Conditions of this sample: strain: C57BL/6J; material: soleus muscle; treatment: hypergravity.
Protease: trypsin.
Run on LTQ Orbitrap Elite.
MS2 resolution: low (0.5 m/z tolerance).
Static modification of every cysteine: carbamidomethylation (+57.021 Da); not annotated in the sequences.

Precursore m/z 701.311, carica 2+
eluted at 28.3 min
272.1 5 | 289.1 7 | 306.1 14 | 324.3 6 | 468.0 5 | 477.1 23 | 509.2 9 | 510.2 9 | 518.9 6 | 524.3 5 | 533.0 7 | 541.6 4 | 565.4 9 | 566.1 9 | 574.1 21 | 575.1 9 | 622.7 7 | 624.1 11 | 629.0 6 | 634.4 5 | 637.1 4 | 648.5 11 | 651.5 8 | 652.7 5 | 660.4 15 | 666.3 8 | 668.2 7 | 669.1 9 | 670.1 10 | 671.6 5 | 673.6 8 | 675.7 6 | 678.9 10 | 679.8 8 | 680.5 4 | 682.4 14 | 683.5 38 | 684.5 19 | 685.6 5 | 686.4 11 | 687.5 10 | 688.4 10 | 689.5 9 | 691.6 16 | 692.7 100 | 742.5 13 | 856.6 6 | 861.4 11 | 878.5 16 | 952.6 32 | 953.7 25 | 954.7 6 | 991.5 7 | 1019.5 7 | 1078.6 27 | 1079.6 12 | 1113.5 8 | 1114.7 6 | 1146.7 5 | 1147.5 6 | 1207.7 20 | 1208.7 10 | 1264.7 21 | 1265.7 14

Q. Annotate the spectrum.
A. y2 = 289.1, b3 = 324.3, b5 = 524.3, y5 = 660.4, precursor-H2O++ = 692.7, b6 = 742.5, b7 = 856.6, y6-NH3 = 861.4, y6 = 878.5, y7 = 991.5, y8 = 1078.6, y8 M+1 = 1079.6, b9 = 1113.5, y9 = 1207.7, y9 M+1 = 1208.7, y10 = 1264.7, y10 M+1 = 1265.7

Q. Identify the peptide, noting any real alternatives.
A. HGESLW[Dioxidation]NQENR (90%)

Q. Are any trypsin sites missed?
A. There are none.

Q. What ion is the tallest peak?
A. What appears at m/z 692.7 is precursor-H2O++, namely the whole peptide after loss of water.

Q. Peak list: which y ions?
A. y2, y5, y6, y7, y8, y9 and y10.